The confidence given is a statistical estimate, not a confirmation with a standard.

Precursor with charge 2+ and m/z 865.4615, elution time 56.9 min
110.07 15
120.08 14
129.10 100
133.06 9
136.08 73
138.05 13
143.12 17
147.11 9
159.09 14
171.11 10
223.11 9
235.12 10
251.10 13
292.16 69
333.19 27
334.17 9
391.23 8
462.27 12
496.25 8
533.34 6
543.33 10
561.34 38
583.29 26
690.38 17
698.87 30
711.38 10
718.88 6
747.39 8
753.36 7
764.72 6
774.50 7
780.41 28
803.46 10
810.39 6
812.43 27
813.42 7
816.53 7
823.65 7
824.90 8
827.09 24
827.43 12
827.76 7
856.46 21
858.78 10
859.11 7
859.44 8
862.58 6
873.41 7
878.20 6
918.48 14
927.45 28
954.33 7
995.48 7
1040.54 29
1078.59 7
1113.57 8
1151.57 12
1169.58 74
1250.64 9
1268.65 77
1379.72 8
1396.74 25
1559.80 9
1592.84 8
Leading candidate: GIYKVEIDTKSYWK
Confidence: 0.65
Next best: GLYKVELDTKSYWK 0.30
Measured neutral mass: 1728.908 Da
Assigned peaks (first sequence): y1-H2O = 129.10, immonium Y = 136.08, a2 = 143.12, y1 = 147.11, immonium W = 159.09, b2 = 171.11, internal SY-CO = 223.11, internal SY = 251.10, internal YK = 292.16, y2 = 333.19, b3 = 334.17, internal YKV = 391.23, b4 = 462.27, y3 = 496.25, a5 = 533.34, b5-H2O = 543.33, b5 = 561.34, y4 = 583.29, b6 = 690.38, y11 2+ = 698.87, y5 = 711.38, y12 2+ = 780.41, b7 = 803.46, y6 = 812.43, precursor-H2O 2+ = 856.46, y7 = 927.45, y8 = 1040.54, y9-H2O = 1151.57, y9 = 1169.58, y10-H2O = 1250.64, y10 = 1268.65, b12-H2O = 1379.72, y11 = 1396.74, y12 = 1559.80

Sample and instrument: Organism of origin: Homo sapiens. Sample conditions: material: tumor tissue; clinical group: clear cell renal cell carcinoma; extract: HLA class II peptides (Tü39 and L243 immunoprecipitation). No protease digestion was performed before the peptides were measured. Run on LTQ Orbitrap, fragmented with HCD.